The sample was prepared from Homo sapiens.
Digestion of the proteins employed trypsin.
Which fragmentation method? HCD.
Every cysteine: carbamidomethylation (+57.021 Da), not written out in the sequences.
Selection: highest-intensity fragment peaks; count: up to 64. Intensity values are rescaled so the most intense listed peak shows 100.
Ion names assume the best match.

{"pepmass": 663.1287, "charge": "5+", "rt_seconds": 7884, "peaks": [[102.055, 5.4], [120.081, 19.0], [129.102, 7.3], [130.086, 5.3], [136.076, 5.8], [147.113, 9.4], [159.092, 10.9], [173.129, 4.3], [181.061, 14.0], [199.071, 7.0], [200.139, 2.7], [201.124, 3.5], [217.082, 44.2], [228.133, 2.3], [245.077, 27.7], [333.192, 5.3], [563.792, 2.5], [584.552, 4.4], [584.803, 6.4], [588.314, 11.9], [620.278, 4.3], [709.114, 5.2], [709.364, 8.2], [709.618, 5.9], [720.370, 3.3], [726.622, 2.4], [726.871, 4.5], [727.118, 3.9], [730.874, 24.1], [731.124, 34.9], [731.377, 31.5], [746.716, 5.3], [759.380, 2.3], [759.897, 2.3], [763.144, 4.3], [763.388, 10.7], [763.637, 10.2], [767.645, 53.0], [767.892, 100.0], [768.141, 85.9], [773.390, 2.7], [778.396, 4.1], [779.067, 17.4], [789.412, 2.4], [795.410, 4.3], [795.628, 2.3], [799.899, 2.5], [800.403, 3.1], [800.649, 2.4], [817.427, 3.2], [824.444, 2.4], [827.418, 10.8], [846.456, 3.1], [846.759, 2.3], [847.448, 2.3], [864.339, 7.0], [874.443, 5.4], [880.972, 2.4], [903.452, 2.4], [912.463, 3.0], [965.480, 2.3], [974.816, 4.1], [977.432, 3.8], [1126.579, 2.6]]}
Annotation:
mz,ion
217.082,a2
245.077,b2
120.081,imm. F
779.067,y20(3+)
588.314,y5
159.092,imm. W
147.113,y1
129.102,y1-18
102.055,imm. E
333.192,y2
130.086,y1-17
746.716,y19(3+)
977.432,b9
Candidate: DEFSGRGDLPAFHAHRDRGIIFNN(deam)GPTWK
Assignment confidence: favoured
Not ruled out: DEFSGRGDLPAFHAHRDRGIIFN(deam)NGPTWK, outside chance
Source protein: Cytochrome P450 2E1 (CYP2E1, P05181)
Location: 95-123
Species: Homo sapiens
Neutral mass: 3310.607 Da